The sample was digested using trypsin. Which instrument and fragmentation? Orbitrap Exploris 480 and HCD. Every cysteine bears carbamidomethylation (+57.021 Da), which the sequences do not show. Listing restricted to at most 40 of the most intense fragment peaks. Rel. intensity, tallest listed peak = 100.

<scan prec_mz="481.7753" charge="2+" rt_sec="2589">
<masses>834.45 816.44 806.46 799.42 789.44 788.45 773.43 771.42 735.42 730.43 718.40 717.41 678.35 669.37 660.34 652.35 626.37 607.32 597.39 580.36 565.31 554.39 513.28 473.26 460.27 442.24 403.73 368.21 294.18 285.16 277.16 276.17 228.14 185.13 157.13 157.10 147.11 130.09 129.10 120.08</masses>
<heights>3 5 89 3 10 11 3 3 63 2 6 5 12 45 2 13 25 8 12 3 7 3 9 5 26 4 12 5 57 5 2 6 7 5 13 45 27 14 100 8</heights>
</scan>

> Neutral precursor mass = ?
961.536 Da [(m/z − 1.00728) × 2].

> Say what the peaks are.
* 120.08 = Imm-F
* 129.10 = a1+
* 130.09 = y1-NH3+
* 147.11 = y1+
* 157.10 = b1+
* 228.14 = b2+
* 276.17 = y2-H2O+
* 277.16 = y2-NH3+
* 285.16 = b3+
* 294.18 = y2+
* 368.21 = y6++
* 403.73 = y7++
* 442.24 = internal GIRD
* 473.26 = prec-NH3++
* 565.31 = y4+
* 652.35 = b6-NH3+
* 669.37 = b6+
* 717.41 = y6-H2O+
* 718.40 = y6-NH3+
* 735.42 = y6+
* 788.45 = y7-H2O+
* 789.44 = y7-NH3+
* 799.42 = b7-NH3+
* 806.46 = y7+
* 816.44 = b7+

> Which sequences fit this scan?
[Carbamyl]-LAGIRDFK
Probability: 90%
Could also be: none in contention

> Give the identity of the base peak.
m/z 129.10 corresponds to a1+, i.e. the first residue (L), charge 1+, minus CO.

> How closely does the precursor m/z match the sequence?
Theory gives m/z 481.7745; the error is then +1.6 ppm.